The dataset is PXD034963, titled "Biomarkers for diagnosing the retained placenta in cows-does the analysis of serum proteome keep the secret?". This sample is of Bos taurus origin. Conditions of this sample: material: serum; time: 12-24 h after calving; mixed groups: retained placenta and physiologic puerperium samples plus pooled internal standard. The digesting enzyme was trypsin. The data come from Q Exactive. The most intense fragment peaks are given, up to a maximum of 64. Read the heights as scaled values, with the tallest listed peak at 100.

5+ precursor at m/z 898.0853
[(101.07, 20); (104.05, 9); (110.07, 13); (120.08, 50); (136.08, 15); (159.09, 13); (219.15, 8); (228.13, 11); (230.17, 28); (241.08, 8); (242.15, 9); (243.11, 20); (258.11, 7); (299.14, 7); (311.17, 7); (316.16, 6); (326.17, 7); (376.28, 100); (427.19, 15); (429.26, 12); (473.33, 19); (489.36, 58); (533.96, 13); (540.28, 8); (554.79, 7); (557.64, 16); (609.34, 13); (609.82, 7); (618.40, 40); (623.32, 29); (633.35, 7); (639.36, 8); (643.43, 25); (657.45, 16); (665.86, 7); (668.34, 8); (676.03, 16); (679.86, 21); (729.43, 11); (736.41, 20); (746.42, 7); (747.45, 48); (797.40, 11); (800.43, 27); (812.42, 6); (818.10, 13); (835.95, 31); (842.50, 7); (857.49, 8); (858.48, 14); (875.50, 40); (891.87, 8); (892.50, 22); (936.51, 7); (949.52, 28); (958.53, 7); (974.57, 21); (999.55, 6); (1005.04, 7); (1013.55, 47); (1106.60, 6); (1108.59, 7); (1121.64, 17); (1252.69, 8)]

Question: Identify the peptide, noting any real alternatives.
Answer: [TMT6plex]-EIHHSFQHLLQALNQPSNQLQLSVGNAMFVQEELK[TMT6plex], 90%

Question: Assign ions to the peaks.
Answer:
376.28,y1
489.36,y2
618.40,y3
747.45,y4
875.50,y5
974.57,y6
1121.64,y7
1252.69,y8
746.42,b4
1108.59,b7
554.79,b7++
623.32,b8++
679.86,b9++
736.41,b10++
800.43,b11++
533.96,b11+++
835.95,b12++
557.64,b12+++
892.50,b13++
949.52,b14++
633.35,b14+++
1013.55,b15++
676.03,b15+++
818.10,b19+++
857.49,y5-H2O
858.48,y5-NH3
1005.04,b15-NH3++
228.13,int. LN
242.15,int. LQ
243.11,int. NQ
299.14,int. PSN
540.28,int. PSNQL
668.34,int. PSNQLQ
101.07,imm. Q
104.05,imm. M
110.07,imm. H
120.08,imm. F
230.17,intact tag

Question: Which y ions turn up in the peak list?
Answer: y1, y2, y3, y4, y5, y6, y7 and y8.

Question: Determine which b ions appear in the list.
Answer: b4, b7, b8, b9, b10, b11, b12, b13, b14, b15 and b19.